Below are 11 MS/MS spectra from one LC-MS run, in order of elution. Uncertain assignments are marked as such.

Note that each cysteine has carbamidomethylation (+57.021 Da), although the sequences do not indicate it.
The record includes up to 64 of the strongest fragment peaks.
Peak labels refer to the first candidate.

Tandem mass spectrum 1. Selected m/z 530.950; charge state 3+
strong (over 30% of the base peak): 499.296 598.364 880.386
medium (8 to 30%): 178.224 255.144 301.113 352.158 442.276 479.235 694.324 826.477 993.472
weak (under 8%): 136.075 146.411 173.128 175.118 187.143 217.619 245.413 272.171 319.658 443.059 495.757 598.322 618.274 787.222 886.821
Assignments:
mz,ion
175.12,y1
255.14,y2-NH3
272.17,y2
301.11,internal GGAD
442.28,y4
479.24,b5
499.30,y5
598.36,y6
694.32,b8
826.48,y8
880.39,b10
993.47,b11
Best candidate: HQGGVTGGADIVGGLPR - confident
Mods: none | Molecular formula: C67H111N23O22

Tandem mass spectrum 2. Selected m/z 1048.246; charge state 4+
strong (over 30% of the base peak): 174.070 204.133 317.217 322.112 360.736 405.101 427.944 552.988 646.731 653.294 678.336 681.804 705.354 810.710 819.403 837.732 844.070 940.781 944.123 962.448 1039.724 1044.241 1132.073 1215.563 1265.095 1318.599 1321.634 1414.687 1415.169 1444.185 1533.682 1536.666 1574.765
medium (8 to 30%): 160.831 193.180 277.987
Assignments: none
Best candidate: no peptide assigned

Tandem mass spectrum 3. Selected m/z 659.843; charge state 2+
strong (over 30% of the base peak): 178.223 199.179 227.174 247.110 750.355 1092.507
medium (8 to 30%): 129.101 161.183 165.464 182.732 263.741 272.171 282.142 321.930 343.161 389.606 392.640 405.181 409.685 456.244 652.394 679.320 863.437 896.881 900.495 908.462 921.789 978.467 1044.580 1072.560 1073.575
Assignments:
mz,ion
199.18,a2
227.17,b2
247.11,y2
343.16,internal IND
456.24,b4
679.32,y5
750.36,y6
863.44,y7
978.47,y8
1092.51,y9
Best candidate: IINDLAERFPM - confident
Mods: none | Molecular formula: C59H95N15O17S

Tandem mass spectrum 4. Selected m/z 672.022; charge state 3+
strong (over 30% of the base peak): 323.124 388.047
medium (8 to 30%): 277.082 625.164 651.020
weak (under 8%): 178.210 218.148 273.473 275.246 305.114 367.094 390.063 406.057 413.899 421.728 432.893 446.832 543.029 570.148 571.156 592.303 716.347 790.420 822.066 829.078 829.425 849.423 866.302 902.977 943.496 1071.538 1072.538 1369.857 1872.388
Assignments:
mz,ion
218.15,y2
421.73,y7^2+
592.30,y5
716.35,b6
790.42,y14-NH3^2+
829.43,b7
849.42,b14^2+
943.50,y8
1072.54,y9
Best candidate: RM[Oxidation]NIGQILETHLGW[Dioxidation]VAK - possible

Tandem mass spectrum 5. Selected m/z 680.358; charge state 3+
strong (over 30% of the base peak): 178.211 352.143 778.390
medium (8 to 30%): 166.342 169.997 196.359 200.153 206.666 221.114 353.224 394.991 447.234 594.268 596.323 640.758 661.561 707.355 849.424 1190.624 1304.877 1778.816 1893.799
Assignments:
mz,ion
352.14,b3
447.23,y6^2+
594.27,b5
707.36,b6
778.39,b7
849.42,b8
1190.62,y9
Best candidate: [Delta:H(2)C(2)]-MGHIELAAPVTHIWYFK - unlikely

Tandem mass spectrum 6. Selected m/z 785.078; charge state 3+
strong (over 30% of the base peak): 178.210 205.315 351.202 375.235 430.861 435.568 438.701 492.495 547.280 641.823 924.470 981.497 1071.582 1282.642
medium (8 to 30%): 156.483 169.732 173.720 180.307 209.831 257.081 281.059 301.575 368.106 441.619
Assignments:
mz,ion
375.24,y3
547.28,y5
641.82,y12^2+
924.47,y8
981.50,y9
1071.58,b9
1282.64,y12
Best candidate: SRFVIEPLEPGFGYTLGN[Deamidated]SLR - probable
Mods: deamidation on N18 | Molecular formula: C108H165N27O32

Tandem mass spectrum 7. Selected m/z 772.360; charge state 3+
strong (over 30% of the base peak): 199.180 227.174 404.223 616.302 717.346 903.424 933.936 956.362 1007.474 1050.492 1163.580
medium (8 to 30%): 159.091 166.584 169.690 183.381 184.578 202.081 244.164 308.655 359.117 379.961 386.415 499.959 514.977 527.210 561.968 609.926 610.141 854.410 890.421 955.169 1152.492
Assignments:
mz,ion
159.09,immonium W
202.08,b2
308.66,y6^2+
404.22,y4
616.30,y6
717.35,y7
854.41,y15^2+
903.42,y8
956.36,b9
1050.49,y9
1152.49,b11
1163.58,y10
Best candidate: NSTFSAPDNPVIFWTPDTGAR, carrying a sodium ion in place of a proton (+21.982 Da) at an undetermined site - possible

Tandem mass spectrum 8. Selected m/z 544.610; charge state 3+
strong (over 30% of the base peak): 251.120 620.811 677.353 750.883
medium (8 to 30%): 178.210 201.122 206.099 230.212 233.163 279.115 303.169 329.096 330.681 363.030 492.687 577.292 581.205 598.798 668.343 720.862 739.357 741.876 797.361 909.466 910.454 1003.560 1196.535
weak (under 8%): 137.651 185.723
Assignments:
mz,ion
201.12,internal LS
251.12,a2
279.12,b2
577.29,y11^2+
620.81,y12^2+
668.34,y13-H2O^2+
677.35,y13^2+
739.36,y7
741.88,y14-H2O^2+
750.88,y14^2+
909.47,y9
Best candidate: MFLSMLGIGPSKTEV, carrying a sodium ion in place of a proton (+21.982 Da) at an undetermined site - possible

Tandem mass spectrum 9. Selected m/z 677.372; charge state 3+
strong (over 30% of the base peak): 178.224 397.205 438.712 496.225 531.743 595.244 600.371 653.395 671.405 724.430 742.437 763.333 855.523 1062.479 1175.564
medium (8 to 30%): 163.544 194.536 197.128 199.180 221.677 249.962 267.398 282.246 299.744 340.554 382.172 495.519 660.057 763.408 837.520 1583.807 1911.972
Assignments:
mz,ion
197.13,internal IT[Dehydrated]
382.17,b8^2+
397.21,internal DPAI
438.71,b9^2+
496.23,b10^2+
531.74,b11^2+
595.24,b6
600.37,y6
653.40,y7-H2O
671.41,y7
724.43,y8-H2O
742.44,y8
763.33,b8
837.52,y9-H2O
855.52,y9
1062.48,b11
1175.56,b12
Best candidate: GHDLGDPAIDALLAAGIT[Dehydrated]TVK - unlikely / GHDLGDPAIDALLAAGITT[Dehydrated]VK - unlikely

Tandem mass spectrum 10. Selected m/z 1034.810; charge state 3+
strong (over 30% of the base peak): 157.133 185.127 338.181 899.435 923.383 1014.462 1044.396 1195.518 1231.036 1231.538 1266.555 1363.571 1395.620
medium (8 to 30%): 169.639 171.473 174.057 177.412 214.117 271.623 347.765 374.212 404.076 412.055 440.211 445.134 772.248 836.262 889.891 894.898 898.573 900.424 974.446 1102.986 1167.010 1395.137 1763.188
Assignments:
mz,ion
157.13,a2
185.13,b2
374.21,y3
440.21,b5-H2O
894.90,y16^2+
899.44,b10
1014.46,y8
1167.01,y21^2+
1195.52,y22^2+
1231.04,y23^2+
1231.54,y23^2+ isotope
1266.56,y24^2+
1395.14,y27^2+
Best candidate: ALESGLAAGECAIAALQNGGPDDFTNYAQR with a sodium ion in place of a proton (+21.982 Da); the site is not settled - possible

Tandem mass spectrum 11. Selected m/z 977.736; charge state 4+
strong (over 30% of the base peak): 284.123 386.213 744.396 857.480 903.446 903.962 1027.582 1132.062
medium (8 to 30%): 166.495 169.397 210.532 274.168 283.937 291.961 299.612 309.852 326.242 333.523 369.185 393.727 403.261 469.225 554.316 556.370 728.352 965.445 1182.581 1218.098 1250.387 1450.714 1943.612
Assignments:
mz,ion
284.12,internal PAD
369.19,y3-NH3
386.21,y3
469.23,b4
744.40,y7
857.48,y8
903.45,b8
1027.58,y10
1132.06,y22^2+
1182.58,y23^2+
1218.10,y24^2+
Best candidate: LPEELYSAPADSTVATPVFDGAQEGELAGLLGSTLPNR + a sodium ion in place of a proton (+21.982 Da) (site open) - possible

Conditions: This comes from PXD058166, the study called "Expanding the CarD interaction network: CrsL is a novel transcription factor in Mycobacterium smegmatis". The sample was prepared from Mycolicibacterium smegmatis. Digestion was done with trypsin. The fragmentation method was HCD, and the measurements were made on Orbitrap Fusion Lumos.